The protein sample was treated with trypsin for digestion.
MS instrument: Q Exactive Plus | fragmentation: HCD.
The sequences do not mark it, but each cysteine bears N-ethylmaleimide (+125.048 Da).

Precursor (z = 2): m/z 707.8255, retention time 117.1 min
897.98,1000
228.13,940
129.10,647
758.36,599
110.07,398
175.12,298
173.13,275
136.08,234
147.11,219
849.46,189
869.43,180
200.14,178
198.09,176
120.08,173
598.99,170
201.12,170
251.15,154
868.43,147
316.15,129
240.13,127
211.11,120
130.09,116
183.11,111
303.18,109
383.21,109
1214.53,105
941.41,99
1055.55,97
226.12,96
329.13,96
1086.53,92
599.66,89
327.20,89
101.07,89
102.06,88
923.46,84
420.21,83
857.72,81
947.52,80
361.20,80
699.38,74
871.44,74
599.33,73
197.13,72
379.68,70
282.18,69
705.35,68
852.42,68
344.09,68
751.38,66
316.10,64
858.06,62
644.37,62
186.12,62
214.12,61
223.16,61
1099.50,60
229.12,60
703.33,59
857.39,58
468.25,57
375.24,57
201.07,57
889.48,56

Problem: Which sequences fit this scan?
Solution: {"SLDCLPYDHAR": "99%"}

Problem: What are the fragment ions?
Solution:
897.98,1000 ?
228.13,940 ?
129.10,647 ?
758.36,599 y6+
110.07,398 imm H
175.12,298 y1+
173.13,275 a2+
136.08,234 imm Y
147.11,219 ?
849.46,189 ?
869.43,180 ?
200.14,178 ?
198.09,176 ?
120.08,173 ?
598.99,170 ?
201.12,170 b2+
251.15,154 ?
868.43,147 ?
316.15,129 b3+
240.13,127 ?
211.11,120 ?
130.09,116 ?
183.11,111 b2-H2O+
303.18,109 ?
383.21,109 y3+
1214.53,105 y9+
941.41,99 ?
1055.55,97 ?
226.12,96 ?
329.13,96 ?
1086.53,92 ?
599.66,89 ?
327.20,89 ?
101.07,89 ?
102.06,88 ?
923.46,84 ?
420.21,83 ?
857.72,81 ?
947.52,80 ?
361.20,80 ?
699.38,74 ?
871.44,74 y7+
599.33,73 ?
197.13,72 ?
379.68,70 y6++
282.18,69 ?
705.35,68 ?
852.42,68 ?
344.09,68 ?
751.38,66 ?
316.10,64 ?
858.06,62 ?
644.37,62 ?
186.12,62 ?
214.12,61 ?
223.16,61 ?
1099.50,60 y8+
229.12,60 ?
703.33,59 ?
857.39,58 ?
468.25,57 ?
375.24,57 ?
201.07,57 ?
889.48,56 ?

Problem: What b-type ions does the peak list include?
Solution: b2 and b3.

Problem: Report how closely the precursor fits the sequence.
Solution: The expected m/z is 707.8246, making the error +1.2 ppm.

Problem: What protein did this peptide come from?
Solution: SD03094p (mop, Q960G3), residues 1568 to 1578.